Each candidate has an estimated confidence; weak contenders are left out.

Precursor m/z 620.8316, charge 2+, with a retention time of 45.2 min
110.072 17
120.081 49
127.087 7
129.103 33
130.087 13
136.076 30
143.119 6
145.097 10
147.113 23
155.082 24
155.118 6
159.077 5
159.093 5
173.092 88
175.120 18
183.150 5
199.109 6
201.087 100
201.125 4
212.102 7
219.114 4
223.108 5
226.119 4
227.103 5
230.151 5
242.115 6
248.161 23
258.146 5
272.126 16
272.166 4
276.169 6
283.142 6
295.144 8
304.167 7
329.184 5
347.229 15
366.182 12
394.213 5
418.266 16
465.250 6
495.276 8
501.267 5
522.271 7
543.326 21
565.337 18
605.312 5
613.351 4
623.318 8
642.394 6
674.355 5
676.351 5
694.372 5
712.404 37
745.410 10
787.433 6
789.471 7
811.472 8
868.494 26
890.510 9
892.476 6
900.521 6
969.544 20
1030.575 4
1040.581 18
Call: AEATGVFFAVTK
Probability correct: 99%
Formula: C58H89N13O17; Calculated monoisotopic mass: 1239.6499 Da; Share of listed intensity explained: 65%; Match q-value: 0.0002; Precursor neutral mass: 1239.649 Da; Order taken from the database: A1-E2
Fragment annotation: 147.11 is y1, 248.16 is y2, 347.23 is y3, 418.27 is y4, 565.34 is y5, 712.40 is y6, 811.47 is y7, 868.49 is y8, 969.54 is y9, 1040.58 is y10, 201.09 is b2, 272.13 is b3, 129.10 is y1-H2O, 130.09 is y1-NH3, 230.15 is y2-H2O, 173.09 is a2, 159.08 is internal TG, 201.13 is internal VT, 219.11 is internal FA, 258.15 is internal TGV, 295.14 is internal FF, 304.17 is internal GVF, 329.18 is internal ATGV, 366.18 is internal FFA, 394.21 is internal VFF, 465.25 is internal VFFA, 120.08 is immonium F

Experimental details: Enzyme: trypsin. Fragmentation: HCD.